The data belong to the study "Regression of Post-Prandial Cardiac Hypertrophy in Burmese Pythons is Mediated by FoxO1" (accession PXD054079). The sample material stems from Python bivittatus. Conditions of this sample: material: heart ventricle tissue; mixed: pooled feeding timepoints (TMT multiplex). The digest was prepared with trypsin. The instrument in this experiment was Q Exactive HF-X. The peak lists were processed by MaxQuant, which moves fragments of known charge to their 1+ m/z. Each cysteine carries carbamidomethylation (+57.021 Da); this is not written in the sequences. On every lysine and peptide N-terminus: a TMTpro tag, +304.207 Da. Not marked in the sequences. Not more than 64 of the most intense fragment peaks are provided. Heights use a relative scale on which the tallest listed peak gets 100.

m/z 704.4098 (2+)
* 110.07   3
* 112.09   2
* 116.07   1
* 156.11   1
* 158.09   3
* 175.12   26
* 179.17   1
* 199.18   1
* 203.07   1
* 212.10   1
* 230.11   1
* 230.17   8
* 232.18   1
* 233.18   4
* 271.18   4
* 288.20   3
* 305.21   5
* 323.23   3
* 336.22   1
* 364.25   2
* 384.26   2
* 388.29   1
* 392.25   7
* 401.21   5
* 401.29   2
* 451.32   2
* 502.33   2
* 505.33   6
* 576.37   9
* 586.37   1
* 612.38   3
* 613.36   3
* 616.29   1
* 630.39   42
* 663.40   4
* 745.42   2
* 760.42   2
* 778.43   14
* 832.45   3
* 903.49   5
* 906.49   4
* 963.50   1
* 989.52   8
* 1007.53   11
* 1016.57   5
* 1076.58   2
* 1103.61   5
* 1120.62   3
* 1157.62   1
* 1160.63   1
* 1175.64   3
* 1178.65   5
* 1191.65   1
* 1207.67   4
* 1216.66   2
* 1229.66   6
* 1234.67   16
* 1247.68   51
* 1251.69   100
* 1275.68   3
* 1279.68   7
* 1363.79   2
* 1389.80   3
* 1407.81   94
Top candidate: SLASDQTLIR (99%)
Formula: C54[13C]7H107N15[15N]2O20; Monoisotopic mass: 1406.8054 Da; Error: -0.2 ppm; Bond coverage: 9 of 9; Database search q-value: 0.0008; Species: Python bivittatus; Precursor neutral mass: 1406.805 Da; Residues the ladder does not order: none
Peak annotations: immonium R-NH3 (112.09), y1-NH3 (158.09), y1 (175.12), y2-NH3 (271.18), y2 (288.20), intact tag (305.21), a1 (364.25), y3-NH3 (384.26), b1 (392.25), y3 (401.29), y4 (502.33), b2 (505.33), b3 (576.37), y5-H2O (612.38), y5-NH3 (613.36), y5 (630.39), b4 (663.40), y6 (745.42), b5-H2O (760.42), b5 (778.43), y7 (832.45), y8 (903.49), b6 (906.49), b7-H2O (989.52), b7 (1007.53), y9 (1016.57), b8 (1120.62), precursor (1407.81)